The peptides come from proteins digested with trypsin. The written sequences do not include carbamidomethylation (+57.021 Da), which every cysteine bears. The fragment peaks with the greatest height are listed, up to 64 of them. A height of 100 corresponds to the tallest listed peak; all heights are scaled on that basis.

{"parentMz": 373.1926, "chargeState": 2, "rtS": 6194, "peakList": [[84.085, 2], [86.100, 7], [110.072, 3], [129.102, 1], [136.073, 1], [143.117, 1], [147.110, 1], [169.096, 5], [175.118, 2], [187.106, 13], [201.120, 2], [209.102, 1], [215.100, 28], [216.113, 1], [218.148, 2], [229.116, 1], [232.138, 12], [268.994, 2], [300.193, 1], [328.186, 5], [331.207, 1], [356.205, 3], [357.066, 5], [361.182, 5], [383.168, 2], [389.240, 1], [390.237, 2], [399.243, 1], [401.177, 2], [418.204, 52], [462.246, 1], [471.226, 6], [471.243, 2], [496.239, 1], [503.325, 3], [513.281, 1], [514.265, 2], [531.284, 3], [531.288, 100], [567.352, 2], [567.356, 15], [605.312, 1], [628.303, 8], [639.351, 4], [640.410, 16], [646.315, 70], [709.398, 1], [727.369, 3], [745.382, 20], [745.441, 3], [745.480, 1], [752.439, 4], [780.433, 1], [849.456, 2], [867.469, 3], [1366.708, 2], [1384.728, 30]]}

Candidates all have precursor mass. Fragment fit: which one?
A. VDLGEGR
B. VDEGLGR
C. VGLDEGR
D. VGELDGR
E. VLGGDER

Choice A (VDLGEGR). b and y ions with a match: 8 for A, 5 for B, 4 for C, 3 for D and 2 for E.

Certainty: confident, 99%
Peak labels: y5 = 531.288 | y6 = 646.315 | y4 = 418.204 | b2 = 215.100 | precursor = 745.382 | a2 = 187.106 | y2 = 232.138 | y6-H2O = 628.303 | y3 = 361.182 | b3 = 328.186 | y4-NH3 = 401.177 | y1 = 175.118 | y5-NH3 = 514.265 | b5-H2O = 496.239 | a3 = 300.193 | internal DL = 229.116 | y5-H2O = 513.281